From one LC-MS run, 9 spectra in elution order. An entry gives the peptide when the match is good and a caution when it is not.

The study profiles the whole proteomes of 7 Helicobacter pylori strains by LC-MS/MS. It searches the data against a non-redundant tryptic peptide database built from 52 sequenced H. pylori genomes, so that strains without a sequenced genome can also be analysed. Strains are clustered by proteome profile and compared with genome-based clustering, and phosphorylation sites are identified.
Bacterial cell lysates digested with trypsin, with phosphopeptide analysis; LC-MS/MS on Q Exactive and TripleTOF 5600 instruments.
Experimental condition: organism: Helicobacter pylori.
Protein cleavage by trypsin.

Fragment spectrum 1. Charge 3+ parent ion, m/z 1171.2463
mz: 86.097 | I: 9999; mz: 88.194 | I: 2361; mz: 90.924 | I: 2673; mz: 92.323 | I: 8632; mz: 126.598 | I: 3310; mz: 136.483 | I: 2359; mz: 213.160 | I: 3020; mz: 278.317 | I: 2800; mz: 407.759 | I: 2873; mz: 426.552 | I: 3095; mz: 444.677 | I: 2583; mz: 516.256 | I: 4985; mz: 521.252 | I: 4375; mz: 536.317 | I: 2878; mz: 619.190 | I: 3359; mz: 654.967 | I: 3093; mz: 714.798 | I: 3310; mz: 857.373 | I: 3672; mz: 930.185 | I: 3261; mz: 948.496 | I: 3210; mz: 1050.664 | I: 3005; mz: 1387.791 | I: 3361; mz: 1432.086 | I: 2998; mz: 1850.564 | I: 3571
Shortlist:
  [iTRAQ4plex]-NDAAPEDIAAIVIEPVQGEGGFYASSPAFM[Oxidation]QR isolated at M+1 55%
Fragment assignments:
86.097  immonium L/I
516.256  b4
857.373  b7

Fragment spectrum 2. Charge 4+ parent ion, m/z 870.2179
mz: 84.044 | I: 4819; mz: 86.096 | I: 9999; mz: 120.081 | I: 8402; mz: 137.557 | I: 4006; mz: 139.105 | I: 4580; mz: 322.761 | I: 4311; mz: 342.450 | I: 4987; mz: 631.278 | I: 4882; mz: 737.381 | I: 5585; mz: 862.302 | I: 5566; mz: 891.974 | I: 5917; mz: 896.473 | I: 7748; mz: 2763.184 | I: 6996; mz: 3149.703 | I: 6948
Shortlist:
  [iTRAQ4plex]-VLEK[iTRAQ4plex]DAEVIVDWRPLDDALDSSSILYAR isolated at M+1 60%
Fragment assignments:
84.044  immonium E-H2O
86.096  immonium L/I
896.473  y8

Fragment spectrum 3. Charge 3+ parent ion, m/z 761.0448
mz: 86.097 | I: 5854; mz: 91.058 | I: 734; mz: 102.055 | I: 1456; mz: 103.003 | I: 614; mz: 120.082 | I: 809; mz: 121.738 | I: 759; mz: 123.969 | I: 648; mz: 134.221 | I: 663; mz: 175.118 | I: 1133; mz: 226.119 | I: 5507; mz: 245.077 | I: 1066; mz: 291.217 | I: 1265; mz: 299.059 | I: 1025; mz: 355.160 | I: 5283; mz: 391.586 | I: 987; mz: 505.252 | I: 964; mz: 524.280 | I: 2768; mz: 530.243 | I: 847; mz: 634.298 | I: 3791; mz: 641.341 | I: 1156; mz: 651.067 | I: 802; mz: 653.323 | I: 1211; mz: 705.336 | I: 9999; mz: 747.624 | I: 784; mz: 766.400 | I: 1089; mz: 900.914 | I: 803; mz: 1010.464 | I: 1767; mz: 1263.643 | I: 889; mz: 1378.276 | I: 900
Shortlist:
  [iTRAQ4plex]-M[Oxidation]NVEAPQEVIDELETTFR 90%
Modifications: an iTRAQ 4-plex tag on the N-terminus and oxidation on M1
Precursor error: +2.6 ppm
Residues whose order the peaks leave open: M1-V3, P6-I10, D11-E12, T15-F17
Fragment assignments:
86.097  immonium L/I
102.055  immonium E
120.082  immonium F
175.118  y1
226.119  int(PQ)
245.077  int(DE)
355.160  int(PQE)
505.252  b3
524.280  y4
634.298  b4
653.323  y5
705.336  b5
766.400  y6
1010.464  y8

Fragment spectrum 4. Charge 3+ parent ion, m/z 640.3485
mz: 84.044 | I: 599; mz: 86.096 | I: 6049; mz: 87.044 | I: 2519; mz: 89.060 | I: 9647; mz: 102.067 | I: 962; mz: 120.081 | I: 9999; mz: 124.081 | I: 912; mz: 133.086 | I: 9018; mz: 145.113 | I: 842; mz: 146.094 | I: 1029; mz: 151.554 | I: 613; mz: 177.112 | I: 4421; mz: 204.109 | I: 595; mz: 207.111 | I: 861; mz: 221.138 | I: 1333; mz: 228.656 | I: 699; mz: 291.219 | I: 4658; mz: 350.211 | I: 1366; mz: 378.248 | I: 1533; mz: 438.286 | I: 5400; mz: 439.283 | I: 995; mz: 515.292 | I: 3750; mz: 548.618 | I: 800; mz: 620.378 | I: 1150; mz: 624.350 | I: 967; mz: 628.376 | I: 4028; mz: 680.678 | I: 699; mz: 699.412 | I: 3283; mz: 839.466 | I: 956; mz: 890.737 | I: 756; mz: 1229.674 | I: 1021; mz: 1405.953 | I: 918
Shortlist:
  [iTRAQ4plex]-VAEAIAASFGSFADFK[iTRAQ4plex] 90%
Modifications: an iTRAQ 4-plex tag on the N-terminus and an iTRAQ 4-plex tag on K16
Precursor error: +8.2 ppm
Residues whose order the peaks leave open: V1-A4, A7-F12, A13-D14
Fragment assignments:
84.044  immonium E-H2O
86.096  immonium L/I
120.081  immonium F
291.219  y1
438.286  y2
515.292  b4
624.350  y4
628.376  b5
699.412  b6
839.466  b8-H2O

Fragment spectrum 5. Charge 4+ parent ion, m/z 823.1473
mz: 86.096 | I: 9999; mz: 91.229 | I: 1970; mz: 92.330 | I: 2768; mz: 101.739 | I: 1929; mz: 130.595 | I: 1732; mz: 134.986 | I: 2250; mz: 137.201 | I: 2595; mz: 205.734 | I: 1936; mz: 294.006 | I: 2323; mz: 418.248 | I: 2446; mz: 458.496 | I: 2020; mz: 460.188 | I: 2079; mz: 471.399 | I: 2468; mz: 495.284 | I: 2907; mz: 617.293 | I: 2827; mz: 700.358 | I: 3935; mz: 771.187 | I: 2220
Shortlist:
  [iTRAQ4plex]-GVGHIQVMC[Carbamidomethyl]PGFAADC[Carbamidomethyl]LETLEEIAEQNR isolated at M+1 60%
Fragment assignments:
86.096  immonium L/I
418.248  b7^2+
460.188  int(ADC[Carbamidomethyl]L)
495.284  b4
617.293  y5

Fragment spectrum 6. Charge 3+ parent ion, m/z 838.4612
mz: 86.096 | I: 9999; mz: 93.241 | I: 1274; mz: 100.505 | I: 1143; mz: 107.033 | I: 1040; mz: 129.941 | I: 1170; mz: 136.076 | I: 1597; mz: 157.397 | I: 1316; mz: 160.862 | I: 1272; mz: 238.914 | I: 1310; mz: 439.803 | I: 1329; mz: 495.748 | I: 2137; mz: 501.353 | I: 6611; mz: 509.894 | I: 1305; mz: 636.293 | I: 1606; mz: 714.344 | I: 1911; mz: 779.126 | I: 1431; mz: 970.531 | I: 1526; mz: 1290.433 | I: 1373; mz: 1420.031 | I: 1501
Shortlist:
  [iTRAQ4plex]-DLPEDIYVVIEIPAN[Deamidated]ADPIK[iTRAQ4plex] 60%
Fragment assignments:
86.096  immonium L/I
136.076  immonium Y
501.353  y3
714.344  b5
970.531  y8

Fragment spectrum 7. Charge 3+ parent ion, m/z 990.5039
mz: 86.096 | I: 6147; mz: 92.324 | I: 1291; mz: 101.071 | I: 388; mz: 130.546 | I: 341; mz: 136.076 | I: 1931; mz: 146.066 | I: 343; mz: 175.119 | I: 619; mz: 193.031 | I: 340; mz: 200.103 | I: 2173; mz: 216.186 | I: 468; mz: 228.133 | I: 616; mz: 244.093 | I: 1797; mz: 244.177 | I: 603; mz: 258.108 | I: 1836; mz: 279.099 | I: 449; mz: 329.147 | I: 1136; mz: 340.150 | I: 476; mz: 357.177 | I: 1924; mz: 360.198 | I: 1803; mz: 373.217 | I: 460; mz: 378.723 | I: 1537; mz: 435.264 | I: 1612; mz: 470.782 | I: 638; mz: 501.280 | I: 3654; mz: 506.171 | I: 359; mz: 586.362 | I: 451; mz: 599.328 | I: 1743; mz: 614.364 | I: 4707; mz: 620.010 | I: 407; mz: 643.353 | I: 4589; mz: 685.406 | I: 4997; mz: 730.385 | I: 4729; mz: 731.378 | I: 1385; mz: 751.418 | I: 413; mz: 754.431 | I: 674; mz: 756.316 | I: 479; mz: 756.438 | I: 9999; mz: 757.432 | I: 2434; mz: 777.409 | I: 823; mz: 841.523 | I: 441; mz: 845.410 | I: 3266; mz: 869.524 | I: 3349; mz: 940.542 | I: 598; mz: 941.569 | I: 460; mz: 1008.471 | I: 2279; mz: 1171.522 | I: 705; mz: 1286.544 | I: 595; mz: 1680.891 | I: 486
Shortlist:
  [iTRAQ4plex]-ATFAGLYSLDVGEEGDQAIAEALAAPSR isolated at M+3 55%
  [iTRAQ4plex]-NSAVLPPTC[Carbamidomethyl]LGEEPENTPANSRTLTR isolated at M+1 10%
Another sequence also explains some of the peaks.
Fragment assignments under the best match:
86.096  immonium L/I
101.071  immonium Q
136.076  immonium Y
175.119  y1
501.280  y5
614.364  y6
685.406  y7

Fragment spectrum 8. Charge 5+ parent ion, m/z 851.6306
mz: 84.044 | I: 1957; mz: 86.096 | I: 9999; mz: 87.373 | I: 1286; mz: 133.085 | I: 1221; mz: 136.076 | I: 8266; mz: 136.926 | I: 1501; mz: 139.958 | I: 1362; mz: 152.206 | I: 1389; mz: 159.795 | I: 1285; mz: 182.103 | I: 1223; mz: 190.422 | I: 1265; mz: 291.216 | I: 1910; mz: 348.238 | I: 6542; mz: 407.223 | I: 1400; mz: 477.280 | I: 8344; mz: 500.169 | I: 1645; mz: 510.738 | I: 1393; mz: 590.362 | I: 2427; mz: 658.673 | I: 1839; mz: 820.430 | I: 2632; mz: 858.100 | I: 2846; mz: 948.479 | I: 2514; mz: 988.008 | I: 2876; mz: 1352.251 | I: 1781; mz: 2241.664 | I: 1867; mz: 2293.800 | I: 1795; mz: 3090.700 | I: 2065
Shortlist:
  [iTRAQ4plex]-IGSFEAALLAYVDRDHAPLMQEINQTGGYNDEIEGK[iTRAQ4plex] isolated at M+1 50%
  [iTRAQ4plex]-IGSFEAALLAYVDRDHAPLMQEIN[Deamidated]QTGGYNDEIEGK[iTRAQ4plex] 5%
Either deamidation, or the instrument picked a heavier isotope.
Fragment assignments under the best match:
84.044  immonium E-H2O
86.096  immonium L/I
136.076  immonium Y
291.216  y1
348.238  y2
477.280  y3
590.362  y4
658.673  b17^3+
820.430  b7
858.100  b22^3+
948.479  y7

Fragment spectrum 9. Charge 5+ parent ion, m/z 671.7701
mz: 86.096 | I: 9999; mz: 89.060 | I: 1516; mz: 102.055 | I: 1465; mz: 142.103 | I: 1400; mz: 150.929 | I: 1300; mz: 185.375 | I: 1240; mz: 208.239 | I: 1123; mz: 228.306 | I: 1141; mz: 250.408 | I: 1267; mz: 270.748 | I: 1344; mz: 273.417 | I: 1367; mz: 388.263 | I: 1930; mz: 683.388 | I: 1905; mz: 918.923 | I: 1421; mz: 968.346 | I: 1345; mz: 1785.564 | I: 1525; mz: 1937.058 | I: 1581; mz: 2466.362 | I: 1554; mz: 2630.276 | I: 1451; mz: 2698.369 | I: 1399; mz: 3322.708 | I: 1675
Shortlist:
  [iTRAQ4plex]-QLPAEIGELC[Carbamidomethyl]NLITLDVAHNQLEHLPK[iTRAQ4plex] isolated at M+1 45%
  [iTRAQ4plex]-QLPAEIGELC[Carbamidomethyl]N[Deamidated]LITLDVAHNQLEHLPK[iTRAQ4plex] 5%
  [iTRAQ4plex]-QLPAEIGELC[Carbamidomethyl]NLITLDVAHN[Deamidated]QLEHLPK[iTRAQ4plex] 5%
Either deamidation, or the instrument picked a heavier isotope.
Fragment assignments under the best match:
86.096  immonium L/I
102.055  immonium E
388.263  y2
683.388  b5
2698.369  b23-H2O